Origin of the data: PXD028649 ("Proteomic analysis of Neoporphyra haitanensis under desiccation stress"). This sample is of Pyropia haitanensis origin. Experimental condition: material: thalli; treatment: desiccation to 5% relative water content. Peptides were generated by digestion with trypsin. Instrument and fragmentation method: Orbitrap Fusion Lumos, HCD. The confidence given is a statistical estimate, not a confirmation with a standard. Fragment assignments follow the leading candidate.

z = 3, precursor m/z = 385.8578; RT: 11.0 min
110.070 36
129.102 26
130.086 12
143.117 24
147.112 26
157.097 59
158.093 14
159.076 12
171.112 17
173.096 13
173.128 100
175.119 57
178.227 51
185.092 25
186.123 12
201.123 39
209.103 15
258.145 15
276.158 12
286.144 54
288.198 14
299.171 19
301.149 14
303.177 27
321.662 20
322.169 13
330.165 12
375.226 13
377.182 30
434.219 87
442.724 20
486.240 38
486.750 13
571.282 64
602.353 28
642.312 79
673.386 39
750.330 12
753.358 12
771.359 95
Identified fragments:
m/z 175.119: y1 +R
m/z 303.177: y2 +Q
m/z 434.219: y3 +M
m/z 571.282: y4 +H
m/z 286.144: y4 2+
m/z 642.312: y5 +A
m/z 321.662: y5 2+
m/z 771.359: y6 +E
m/z 442.724: y7 2+ +L
m/z 486.240: y8 2+ +S
m/z 185.092: b2 +SP
m/z 158.093: y1-NH3
m/z 209.103: y3-NH3 2+
m/z 753.358: y6-H2O
m/z 377.182: y6-H2O 2+
m/z 157.097: a2
m/z 173.128: int(SL-CO)
m/z 201.123: int(SL)
m/z 330.165: int(SLE)
m/z 110.070: imm(H)
Proposed sequence: SPSLEAHMQR (99%)
Formula: C47H78N16O16S
Calculated monoisotopic mass: 1154.5502 Da
Error: +1.1 ppm
Matched intensity: 70%
Cleavages seen: 8 of 9
Order taken from the database: S1-P2